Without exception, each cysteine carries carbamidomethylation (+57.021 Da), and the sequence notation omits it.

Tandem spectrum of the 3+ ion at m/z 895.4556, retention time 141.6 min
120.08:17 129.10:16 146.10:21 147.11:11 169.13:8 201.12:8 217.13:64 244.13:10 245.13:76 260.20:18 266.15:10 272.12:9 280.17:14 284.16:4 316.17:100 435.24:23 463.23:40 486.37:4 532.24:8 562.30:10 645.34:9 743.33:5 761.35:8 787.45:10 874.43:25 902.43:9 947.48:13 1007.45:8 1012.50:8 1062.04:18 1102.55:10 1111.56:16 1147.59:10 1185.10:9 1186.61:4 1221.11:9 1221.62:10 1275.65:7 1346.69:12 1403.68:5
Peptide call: [+26.0157]-AFAFVTFADDKVAQSLCGEDLIIK
P(correct): 90%
Monoisotopic mass: 2683.3567 Da | Mass error: -4.4 ppm | Matched intensity: 76% | Bond coverage: 12 of 23 | Source protein: TAR DNA-binding protein 43 (Tardbp, Q921F2) | Protein positions: 228-251 | Neutral mass: 2683.345 Da
Peak identities: 316.17 (b3), 245.13 (b2), 217.13 (a2), 463.23 (b4), 435.24 (a4), 1062.04 (y19^2), 260.20 (y2), 120.08 (F immonium), 129.10 (y1-H2O), 1111.56 (y20^2), 947.48 (y8), 1346.69 (y12), 147.11 (y1), 1147.59 (y10), 244.13 (internal-DK), 562.30 (b5), 787.45 (y7), 1102.55 (y20-H2O^2), 645.34 (b6-H2O), 1185.10 (y21^2), 201.12 (internal-VT), 1275.65 (y11), 486.37 (y4)

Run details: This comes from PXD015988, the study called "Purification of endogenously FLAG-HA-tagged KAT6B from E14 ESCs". The material is from Mus musculus. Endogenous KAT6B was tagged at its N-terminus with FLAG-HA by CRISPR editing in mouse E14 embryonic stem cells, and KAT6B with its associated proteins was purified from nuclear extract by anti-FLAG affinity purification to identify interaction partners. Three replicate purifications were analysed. Experimental condition: strain: E14 embryonic stem cells; material: nuclear extract; genotype: endogenous N-terminal FLAG-HA-tagged Kat6b; treatment: FLAG affinity purification, bait KAT6B; extract: anti-FLAG pull-down eluate, in-gel trypsin digest. Protein cleavage by trypsin. Fragmentation: HCD; instrument: Orbitrap Fusion Lumos.